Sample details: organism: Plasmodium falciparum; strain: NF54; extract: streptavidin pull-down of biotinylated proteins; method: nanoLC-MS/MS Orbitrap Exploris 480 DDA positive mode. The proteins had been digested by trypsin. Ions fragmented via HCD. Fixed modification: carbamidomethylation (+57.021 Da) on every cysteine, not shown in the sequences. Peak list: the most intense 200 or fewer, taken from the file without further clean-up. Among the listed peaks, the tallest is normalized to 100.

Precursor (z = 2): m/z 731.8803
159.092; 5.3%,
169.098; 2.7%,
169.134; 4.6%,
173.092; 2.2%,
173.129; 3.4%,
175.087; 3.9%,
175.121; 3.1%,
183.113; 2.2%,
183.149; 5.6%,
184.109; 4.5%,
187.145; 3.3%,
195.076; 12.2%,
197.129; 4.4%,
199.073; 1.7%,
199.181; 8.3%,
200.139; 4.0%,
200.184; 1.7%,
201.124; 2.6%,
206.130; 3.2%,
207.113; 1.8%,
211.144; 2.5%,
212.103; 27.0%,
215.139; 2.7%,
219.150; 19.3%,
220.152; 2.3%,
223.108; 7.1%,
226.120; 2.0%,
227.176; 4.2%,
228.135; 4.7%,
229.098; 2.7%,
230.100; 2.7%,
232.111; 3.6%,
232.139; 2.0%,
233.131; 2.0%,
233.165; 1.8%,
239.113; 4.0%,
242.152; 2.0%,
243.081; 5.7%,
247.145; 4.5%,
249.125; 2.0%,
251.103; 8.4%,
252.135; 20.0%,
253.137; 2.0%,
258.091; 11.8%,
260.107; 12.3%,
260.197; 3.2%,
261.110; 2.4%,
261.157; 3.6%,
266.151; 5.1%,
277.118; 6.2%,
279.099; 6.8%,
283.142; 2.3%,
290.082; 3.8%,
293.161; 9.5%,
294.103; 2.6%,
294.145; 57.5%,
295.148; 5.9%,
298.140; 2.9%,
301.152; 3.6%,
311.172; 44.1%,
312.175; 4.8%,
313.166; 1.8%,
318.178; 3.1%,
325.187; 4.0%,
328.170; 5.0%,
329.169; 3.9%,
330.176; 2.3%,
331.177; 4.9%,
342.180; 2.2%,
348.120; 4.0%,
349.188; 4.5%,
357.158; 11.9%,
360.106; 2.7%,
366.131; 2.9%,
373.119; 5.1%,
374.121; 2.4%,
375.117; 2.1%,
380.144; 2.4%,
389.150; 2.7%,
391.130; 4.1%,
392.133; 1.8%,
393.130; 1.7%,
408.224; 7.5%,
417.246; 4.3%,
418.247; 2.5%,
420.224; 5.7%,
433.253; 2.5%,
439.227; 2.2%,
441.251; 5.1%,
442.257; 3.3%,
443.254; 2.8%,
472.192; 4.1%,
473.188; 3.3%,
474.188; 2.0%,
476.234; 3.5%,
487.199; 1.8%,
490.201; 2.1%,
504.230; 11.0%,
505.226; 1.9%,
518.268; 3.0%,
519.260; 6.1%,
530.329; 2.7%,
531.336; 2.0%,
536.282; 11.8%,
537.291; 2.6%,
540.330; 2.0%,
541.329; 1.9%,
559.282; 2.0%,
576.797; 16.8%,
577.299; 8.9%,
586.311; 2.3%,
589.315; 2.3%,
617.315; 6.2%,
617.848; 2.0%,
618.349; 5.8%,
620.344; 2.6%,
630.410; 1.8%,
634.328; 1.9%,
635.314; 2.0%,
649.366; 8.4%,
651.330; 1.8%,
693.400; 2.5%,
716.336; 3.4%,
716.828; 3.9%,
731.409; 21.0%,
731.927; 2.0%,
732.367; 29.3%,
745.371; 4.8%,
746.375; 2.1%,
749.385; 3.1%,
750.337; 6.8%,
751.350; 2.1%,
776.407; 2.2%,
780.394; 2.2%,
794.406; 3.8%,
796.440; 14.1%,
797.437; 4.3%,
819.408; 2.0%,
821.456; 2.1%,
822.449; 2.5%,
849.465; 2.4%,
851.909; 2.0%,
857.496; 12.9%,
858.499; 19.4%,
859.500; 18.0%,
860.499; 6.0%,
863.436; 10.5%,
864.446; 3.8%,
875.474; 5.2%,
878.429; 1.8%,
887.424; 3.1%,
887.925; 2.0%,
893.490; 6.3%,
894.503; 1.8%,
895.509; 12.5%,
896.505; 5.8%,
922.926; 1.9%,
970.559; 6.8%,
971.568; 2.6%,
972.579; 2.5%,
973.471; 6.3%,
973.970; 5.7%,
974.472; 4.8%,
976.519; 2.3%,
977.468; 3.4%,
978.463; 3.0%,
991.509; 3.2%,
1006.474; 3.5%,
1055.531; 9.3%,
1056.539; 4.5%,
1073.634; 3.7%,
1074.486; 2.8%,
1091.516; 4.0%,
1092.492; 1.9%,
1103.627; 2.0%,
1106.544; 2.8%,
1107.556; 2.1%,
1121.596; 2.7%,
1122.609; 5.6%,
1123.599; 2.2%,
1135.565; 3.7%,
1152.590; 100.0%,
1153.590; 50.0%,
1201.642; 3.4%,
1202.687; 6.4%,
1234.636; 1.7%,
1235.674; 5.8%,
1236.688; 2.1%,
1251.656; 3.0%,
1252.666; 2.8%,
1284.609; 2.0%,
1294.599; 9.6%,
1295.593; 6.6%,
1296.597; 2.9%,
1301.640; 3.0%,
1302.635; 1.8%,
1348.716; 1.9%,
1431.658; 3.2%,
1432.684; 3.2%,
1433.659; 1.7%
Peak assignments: 536.282 y5; 649.366 y6; 325.187 y6(2+); 796.440 y7; 895.509 y8; 1152.590 y10; 576.797 y10(2+); 1251.656 y11; 1348.716 y12; 212.103 b2; 311.172 b3; 408.224 b4; 1055.531 b9; 519.260 y5-17; 1135.565 y10-17; 1234.636 y11-17; 195.076 b2-17; 293.161 b3-18; 294.145 b3-17; 184.109 a2; 169.134 int PV-28; 197.129 int PV; 219.150 int VF-28; 242.152 int IQ; 247.145 int VF; 258.091 int PC; 357.158 int VPC; 504.230 int PCVF; 617.315 int PCVFI; 745.371 int PCVFIQ; 220.152 int VF-28 iso1; 295.148 b3-17 iso1; 312.175 b3 iso1; 577.299 y10(2+) iso1; 746.375 int PCVFIQ iso1; 797.437 y7 iso1; 896.505 y8 iso1; 1056.539 b9 iso1; 1153.590 y10 iso1; 1252.666 y11 iso1
Sequences that fit:
  NPVPCVFIQGGFK (high)
Molecular formula: C68H103N17O17S
Calculated mass: 1461.7439 Da
Error: +1.5 ppm
Intensity explained: 45%
Bonds covered: 9 of 12
Precursor neutral mass: 1461.746 Da
Order taken from the database: G10-K13
Another precursor seems to contribute: VCETIPMVLVGNK, 2+, precursor 730.39. Ions: 260.107 b2; 261.157 y2; 318.178 y3; 389.150 b3; 417.246 y4; 530.329 y5; 857.496 y8